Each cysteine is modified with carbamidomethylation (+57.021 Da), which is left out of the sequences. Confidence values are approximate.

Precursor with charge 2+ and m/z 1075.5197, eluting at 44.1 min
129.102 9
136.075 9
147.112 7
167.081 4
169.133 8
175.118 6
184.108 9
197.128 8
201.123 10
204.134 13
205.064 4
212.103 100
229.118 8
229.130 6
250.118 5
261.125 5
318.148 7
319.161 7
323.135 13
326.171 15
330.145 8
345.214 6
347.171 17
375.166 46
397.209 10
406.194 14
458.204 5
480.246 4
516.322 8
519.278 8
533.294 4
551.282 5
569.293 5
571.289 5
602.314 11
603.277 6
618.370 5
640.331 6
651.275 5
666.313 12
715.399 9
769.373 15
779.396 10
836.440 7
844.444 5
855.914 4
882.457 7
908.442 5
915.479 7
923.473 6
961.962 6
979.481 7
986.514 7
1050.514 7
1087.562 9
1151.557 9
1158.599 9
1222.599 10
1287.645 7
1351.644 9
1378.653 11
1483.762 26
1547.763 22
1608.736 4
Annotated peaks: 147.112: y_1, 204.134: y_2, 319.161: y_3, 406.194: y_4, 519.278: y_5, 666.313: y_6, 779.396: y_7, 908.442: y_8, 979.481: y_9, 1050.514: y_10, 1151.557: y_11, 1222.599: y_12, 1351.644: y_13, 1547.763: y_15, 855.914: y_16(2+), 229.118: b_2, 326.171: b_3, 603.277: b_5, 129.102: y_1-H2O, 602.314: y_6-CH4SO, 715.399: y_7-CH4SO, 844.444: y_8-CH4SO, 915.479: y_9-CH4SO, 986.514: y_10-CH4SO, 1087.562: y_11-CH4SO, 1158.599: y_12-CH4SO, 1287.645: y_13-CH4SO, 1483.762: y_15-CH4SO, 201.123: a_2, 375.166: int. PNY, 397.209: int. PVEA, 569.293: int. PVEATA, 571.289: int. PNYPV, 136.075: imm Y
Peptide candidates:
1. VEPNYPVEATAAEIM[Oxidation]LSDGK 99%
PTMs: oxidation on M15
Molecular formula: C93H148N22O34S
Mass error: -0.0 ppm
Matched intensity: 54%
Cleavages seen: 17 of 19
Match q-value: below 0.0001
Precursor neutral mass: 2149.025 Da

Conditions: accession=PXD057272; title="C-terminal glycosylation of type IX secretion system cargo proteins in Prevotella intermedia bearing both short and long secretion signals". The sample was prepared from Prevotella intermedia ATCC 25611 = DSM 20706. Sample details: strain: ATCC 25611; medium: brain-heart infusion and tryptic soy broth with hemin, vitamin K and cysteine; time: 24 h growth. Digest: trypsin. Acquisition was done on Orbitrap Fusion Lumos.